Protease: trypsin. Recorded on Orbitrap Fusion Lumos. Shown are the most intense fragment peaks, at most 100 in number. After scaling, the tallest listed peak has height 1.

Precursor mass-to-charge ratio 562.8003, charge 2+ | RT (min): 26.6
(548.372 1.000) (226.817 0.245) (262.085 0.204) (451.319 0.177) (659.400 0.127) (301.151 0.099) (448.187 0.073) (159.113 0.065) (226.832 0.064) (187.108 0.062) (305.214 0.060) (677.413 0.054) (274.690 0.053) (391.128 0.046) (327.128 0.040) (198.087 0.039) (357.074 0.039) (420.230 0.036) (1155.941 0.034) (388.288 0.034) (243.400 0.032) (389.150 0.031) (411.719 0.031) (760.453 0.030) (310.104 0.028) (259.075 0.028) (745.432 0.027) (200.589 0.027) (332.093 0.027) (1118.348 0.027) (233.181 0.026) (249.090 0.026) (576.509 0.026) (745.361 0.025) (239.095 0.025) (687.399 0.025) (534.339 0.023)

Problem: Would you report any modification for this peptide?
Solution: Reportable modification: yes; oxidation on M4 and a TMTpro tag on K7.

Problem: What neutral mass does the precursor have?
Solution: The m/z less the proton mass (1.00728), all multiplied by 2, is 1123.586 Da.

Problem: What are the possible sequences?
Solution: SVNM[Oxidation]EPK[TMTpro]
Assignment confidence: high
Lower-ranked matches: none close

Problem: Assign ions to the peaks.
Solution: a2 at 159.113 | b2 at 187.108 | internal NM[Oxidation] at 262.085 | b3 at 301.151 | intact tag at 305.214 | internal NM[Oxidation]E at 391.128 | b4 at 448.187 | y1 at 451.319 | y2 at 548.372 | y3-18 at 659.400 | y3 at 677.413 | y4-64 at 760.453

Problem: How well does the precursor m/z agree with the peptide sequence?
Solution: The calculated m/z comes out at 562.8007, for an error of -0.7 ppm.

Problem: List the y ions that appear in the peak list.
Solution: y1, y2 and y3.